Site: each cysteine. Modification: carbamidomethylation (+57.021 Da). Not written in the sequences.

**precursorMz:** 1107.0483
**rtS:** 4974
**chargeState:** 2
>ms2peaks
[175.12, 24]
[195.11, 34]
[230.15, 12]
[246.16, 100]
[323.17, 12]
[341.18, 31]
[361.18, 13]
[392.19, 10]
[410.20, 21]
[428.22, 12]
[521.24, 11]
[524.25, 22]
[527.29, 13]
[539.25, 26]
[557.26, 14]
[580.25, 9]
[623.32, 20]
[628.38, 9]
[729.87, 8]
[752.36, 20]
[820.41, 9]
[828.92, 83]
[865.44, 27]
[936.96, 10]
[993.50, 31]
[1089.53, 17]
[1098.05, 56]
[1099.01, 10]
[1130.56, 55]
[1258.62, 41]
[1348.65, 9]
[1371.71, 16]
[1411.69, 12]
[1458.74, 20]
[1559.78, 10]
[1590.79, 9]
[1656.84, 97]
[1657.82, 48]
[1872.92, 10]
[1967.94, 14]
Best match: (+42.01)-LGQSEPTSLQHQLEVYDAR
Reliability: fair, 75%
Precursor neutral mass: 2212.082 Da
Matched peaks:
175.12 y1
195.11 b2-H2O
246.16 y2
323.17 b3-H2O
341.18 b3
361.18 y3
410.20 b4-H2O
428.22 b4
524.25 y4
527.29 PTSLQ internal
539.25 b5-H2O
557.26 b5
623.32 y5
729.87 y12++
752.36 y6
820.41 y14-NH3++
828.92 y14++
865.44 y7
936.96 y16++
993.50 y8
1098.05 precursor-H2O++
1130.56 y9
1258.62 y10
1348.65 b12
1371.71 y11
1458.74 y12
1559.78 y13
1590.79 b14
1656.84 y14
1872.92 y16
1967.94 b17

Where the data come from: The biological source of the sample is Bombyx mori. Digestion was done with trypsin. The instrument was Orbitrap Exploris 480, and the fragmentation method was HCD.